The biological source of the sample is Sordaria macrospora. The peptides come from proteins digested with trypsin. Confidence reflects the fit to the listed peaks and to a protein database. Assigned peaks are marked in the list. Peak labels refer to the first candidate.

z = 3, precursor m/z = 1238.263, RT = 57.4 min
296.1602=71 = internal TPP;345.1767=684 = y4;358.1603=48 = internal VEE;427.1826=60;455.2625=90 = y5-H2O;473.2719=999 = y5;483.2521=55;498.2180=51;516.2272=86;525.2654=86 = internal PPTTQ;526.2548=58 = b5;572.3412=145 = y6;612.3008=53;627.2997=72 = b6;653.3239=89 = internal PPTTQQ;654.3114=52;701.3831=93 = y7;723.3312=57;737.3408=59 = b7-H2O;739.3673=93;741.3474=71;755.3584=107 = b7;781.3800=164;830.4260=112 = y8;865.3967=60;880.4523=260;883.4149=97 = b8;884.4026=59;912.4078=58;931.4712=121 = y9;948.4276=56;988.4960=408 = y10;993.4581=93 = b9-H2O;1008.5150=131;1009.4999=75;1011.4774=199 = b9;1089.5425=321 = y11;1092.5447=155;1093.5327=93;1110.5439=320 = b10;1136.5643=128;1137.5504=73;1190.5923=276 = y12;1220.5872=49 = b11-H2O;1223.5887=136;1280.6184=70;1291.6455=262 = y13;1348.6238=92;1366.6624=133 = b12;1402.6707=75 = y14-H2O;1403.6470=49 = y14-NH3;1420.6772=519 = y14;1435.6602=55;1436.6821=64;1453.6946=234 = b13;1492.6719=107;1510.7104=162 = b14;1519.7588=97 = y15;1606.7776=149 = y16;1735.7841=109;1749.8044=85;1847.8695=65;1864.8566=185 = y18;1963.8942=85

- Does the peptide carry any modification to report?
  No reportable modification.

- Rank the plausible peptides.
  ETPPTTQQQVQQSGPAAVEESVETTTGTEEVKPTGA
Probability correct: 0.99

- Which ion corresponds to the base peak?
  You are looking at y5 at m/z 473.2719, which corresponds to the last 5 residues (KPTGA), charge 1+.

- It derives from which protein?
  NAD-dependent protein deacetylase (SMACR_01219, A0A8S8ZNY2), residues 342 to 377.

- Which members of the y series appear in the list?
  y4, y5, y6, y7, y8, y9, y10, y11, y12, y13, y14, y15, y16 and y18.

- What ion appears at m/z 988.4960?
  mz=988.4960; ion=y10; description=the last 10 residues (GTEEVKPTGA), charge 1+